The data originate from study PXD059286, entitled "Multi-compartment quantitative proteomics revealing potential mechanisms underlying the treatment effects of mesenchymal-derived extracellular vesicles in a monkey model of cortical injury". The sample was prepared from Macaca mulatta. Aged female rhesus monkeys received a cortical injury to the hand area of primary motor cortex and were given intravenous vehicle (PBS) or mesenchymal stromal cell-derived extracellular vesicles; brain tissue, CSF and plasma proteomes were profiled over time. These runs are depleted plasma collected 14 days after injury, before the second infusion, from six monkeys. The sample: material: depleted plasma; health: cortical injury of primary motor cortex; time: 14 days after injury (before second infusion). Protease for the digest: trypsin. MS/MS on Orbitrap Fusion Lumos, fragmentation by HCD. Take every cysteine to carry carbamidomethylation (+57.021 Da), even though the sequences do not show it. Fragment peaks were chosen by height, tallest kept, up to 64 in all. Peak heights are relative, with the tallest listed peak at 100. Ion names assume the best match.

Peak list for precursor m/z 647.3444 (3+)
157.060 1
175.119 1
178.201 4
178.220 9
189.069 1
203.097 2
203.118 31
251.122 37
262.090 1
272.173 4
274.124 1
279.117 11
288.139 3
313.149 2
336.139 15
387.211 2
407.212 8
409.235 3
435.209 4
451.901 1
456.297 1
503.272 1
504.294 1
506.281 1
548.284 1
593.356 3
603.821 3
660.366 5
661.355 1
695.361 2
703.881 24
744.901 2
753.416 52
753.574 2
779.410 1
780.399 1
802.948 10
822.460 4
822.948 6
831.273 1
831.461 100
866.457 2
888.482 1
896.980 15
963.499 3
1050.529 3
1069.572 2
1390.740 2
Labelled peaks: 175.119 y1 +R; 272.173 y2 +P; 409.235 y3 +H; 593.356 y5 +AL; 779.410 y7 +GE; 866.457 y8 +S; 963.499 y9 +P; 1050.529 y10 +S; 603.821 y11++ +R; 660.366 y12++ +L; 703.881 y13++ +S; 753.416 y14++ +V; 802.948 y15++ +V; 831.461 y16++ +G; 896.980 y17++ +M; 279.117 b2 +FM; 336.139 b3 +G; 435.209 b4 +V; 695.361 y13-NH3++; 744.901 y14-NH3++; 822.460 y16-H2O++; 822.948 y16-NH3++; 251.122 a2; 407.212 a4; 189.069 internal-MG; 288.139 internal-MGV; 387.211 internal-MGVV; 456.297 internal-VSLR
Plausible peptides:
#1 FMGVVSLRSPSGEALHPR | 0.99
Modified residues: none
Chemical formula: C85H138N26O24S
Calculated mass: 1939.0098 Da
Intensity explained: 83%
Bond coverage: 15 of 17